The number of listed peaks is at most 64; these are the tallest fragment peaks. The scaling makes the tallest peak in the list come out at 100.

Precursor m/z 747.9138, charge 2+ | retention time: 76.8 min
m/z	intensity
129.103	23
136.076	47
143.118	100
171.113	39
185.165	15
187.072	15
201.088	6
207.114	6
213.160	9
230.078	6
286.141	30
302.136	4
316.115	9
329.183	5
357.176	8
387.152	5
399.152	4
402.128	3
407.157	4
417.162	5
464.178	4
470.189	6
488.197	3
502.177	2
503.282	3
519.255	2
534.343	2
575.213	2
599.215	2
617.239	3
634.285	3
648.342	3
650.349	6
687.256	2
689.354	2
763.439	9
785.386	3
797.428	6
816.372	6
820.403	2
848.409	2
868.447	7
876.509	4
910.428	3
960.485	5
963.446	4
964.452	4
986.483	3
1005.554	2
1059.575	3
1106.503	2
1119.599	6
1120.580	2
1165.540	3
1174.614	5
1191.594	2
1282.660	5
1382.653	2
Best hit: VLYNEILFENIK, very strong
Monoisotopic mass: 1493.8130 Da | Explained intensity: 29% | Bond coverage: 7 of 11 | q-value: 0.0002 | Taxon: Plasmodium falciparum | Observed mass: 1493.813 Da | Stretches of unproven order: V1-L2, E9-K12
Peak identities:
- 503.282: y4
- 650.349: y5 +F
- 763.439: y6 +L
- 876.509: y7 +I
- 1005.554: y8 +E
- 1119.599: y9 +N
- 1282.660: y10 +Y
- 213.160: b2 +VL
- 129.103: y1-H2O
- 185.165: a2
- 357.176: int. NEI
- 407.157: int. YNE
- 136.076: immonium Y

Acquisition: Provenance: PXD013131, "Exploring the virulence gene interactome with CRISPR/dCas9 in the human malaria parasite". The material is from Plasmodium falciparum 3D7. Recorded for this sample: strain: 3D7. Peptides were produced with trypsin as the protease. Instrument = Q Exactive HF-X; fragmentation = HCD.